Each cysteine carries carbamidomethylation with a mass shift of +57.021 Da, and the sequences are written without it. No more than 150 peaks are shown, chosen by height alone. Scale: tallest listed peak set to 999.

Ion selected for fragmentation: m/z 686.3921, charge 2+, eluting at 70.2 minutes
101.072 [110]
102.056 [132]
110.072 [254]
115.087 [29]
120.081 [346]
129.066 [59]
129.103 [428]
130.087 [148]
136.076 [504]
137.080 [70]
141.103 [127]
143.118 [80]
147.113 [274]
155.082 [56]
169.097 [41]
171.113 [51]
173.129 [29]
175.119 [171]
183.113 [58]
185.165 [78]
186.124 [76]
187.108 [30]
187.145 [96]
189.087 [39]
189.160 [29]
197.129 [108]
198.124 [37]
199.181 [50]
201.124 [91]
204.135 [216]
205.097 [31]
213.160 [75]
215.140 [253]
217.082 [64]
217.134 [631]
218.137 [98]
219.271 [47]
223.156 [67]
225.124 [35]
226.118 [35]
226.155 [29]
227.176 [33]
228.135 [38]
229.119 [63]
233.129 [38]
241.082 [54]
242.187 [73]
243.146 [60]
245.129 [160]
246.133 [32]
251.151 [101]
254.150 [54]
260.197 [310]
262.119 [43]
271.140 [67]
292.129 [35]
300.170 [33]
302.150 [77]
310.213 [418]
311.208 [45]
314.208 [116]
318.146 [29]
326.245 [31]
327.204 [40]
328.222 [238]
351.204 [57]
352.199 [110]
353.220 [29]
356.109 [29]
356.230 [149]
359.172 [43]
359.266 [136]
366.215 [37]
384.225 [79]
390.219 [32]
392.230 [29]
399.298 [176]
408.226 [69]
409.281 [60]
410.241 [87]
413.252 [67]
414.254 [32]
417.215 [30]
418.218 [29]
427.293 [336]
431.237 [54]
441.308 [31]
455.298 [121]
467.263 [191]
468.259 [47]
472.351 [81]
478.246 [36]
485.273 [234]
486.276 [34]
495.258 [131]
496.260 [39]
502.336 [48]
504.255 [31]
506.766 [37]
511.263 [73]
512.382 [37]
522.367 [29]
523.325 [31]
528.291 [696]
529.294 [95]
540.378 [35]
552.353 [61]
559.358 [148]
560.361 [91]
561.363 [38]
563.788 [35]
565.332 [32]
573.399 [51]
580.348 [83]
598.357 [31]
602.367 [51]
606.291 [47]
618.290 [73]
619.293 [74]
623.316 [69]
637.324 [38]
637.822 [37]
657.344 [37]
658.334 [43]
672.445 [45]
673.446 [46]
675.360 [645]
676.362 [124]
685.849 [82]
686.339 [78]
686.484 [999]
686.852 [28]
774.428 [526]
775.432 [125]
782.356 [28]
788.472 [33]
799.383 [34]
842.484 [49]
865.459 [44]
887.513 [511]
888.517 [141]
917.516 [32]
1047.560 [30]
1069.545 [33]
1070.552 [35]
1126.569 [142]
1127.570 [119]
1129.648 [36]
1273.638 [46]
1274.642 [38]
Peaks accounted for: 175.12 = y1, 431.24 = y4, 528.29 = y5, 675.36 = y6, 774.43 = y7, 887.51 = y8, 1129.65 = y9, 565.33 = y9^2, 485.27 = b3, 598.36 = b4, 511.26 = y5-NH3, 658.33 = y6-NH3, 225.12 = b2-H2O, 467.26 = b3-H2O, 580.35 = b4-H2O, 102.06 = a1, 215.14 = a2, 226.12 = int(PGA), 302.15 = int(FPG), 455.30 = int(K[GG]LV), 602.37 = int(K[GG]LVF), 101.07 = imm. Q, 120.08 = imm. F, 486.28 = b3 M+1, 529.29 = y5 M+1, 676.36 = y6 M+1, 775.43 = y7 M+1, 888.52 = y8 M+1
Assignment: ELK[GG]LVFPGAQR, probability 0.99
Modifications: a diglycine remnant of ubiquitin on K3; Theoretical neutral mass: 1370.7670 Da; Intensity explained: 31%; Bonds covered: 7 of 10; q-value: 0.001; Protein: U3 small nucleolar ribonucleoprotein protein IMP4 (IMP4, Q96G21); Protein positions: 103-113; Observed mass: 1370.770 Da

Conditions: Taxonomy: Homo sapiens. Sample conditions: strain: U2OS; material: cells; treatment: MG132 (proteasome inhibitor); dose: 10 µM; time: 4 h; medium: DMEM with 10% fetal bovine serum; extract: diGly (K-ε-GG) antibody enrichment; fraction: pool P1. Cleaved with trypsin. The instrument in this experiment was Q Exactive; ions were fragmented by HCD.